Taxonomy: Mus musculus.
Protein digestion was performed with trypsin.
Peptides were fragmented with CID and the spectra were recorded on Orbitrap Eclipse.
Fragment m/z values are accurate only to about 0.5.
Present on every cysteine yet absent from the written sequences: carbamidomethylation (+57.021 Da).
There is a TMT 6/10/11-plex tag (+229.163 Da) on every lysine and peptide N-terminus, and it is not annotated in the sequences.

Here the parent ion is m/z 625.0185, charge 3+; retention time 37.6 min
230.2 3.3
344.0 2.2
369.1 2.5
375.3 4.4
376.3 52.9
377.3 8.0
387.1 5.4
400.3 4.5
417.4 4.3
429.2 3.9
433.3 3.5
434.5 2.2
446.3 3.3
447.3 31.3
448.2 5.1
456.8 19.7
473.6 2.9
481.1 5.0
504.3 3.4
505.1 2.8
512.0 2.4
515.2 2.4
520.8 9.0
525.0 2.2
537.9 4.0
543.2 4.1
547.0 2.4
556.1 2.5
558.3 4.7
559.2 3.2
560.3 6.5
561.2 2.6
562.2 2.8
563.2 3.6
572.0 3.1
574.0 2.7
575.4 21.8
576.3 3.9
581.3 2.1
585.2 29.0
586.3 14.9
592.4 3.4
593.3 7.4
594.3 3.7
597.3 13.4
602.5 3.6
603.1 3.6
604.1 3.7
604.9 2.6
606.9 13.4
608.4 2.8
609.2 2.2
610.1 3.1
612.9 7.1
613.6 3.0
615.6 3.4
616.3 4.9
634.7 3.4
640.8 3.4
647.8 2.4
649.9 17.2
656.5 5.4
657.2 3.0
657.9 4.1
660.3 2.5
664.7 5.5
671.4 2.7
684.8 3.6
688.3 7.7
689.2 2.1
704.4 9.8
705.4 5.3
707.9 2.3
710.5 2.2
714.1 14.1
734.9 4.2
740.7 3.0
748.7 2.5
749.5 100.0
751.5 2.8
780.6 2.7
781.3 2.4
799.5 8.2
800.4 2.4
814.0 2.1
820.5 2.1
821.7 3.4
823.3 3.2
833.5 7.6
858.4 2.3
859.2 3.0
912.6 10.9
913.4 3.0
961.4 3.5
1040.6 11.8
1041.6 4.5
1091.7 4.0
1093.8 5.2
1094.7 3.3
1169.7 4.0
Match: LAEQQLQEEQAK (prob. 0.99)
Modifications: only the fixed ones
Matched intensity: 57%
Taxon: Mus musculus
Peak identities:
m/z 376.3: y1
m/z 447.3: y2
m/z 575.4: y3
m/z 704.4: y4
m/z 833.5: y5
m/z 961.4: y6
m/z 537.9: y7++
m/z 671.4: b4
m/z 799.5: b5
m/z 912.6: b6
m/z 456.8: b6++
m/z 1040.6: b7
m/z 520.8: b7++
m/z 1169.7: b8
m/z 585.2: b8++
m/z 649.9: b9++
m/z 714.1: b10++
m/z 749.5: b11++
m/z 377.3: y1 iso1
m/z 448.2: y2 iso1
m/z 705.4: y4 iso1
m/z 800.4: b5 iso1
m/z 913.4: b6 iso1
m/z 1041.6: b7 iso1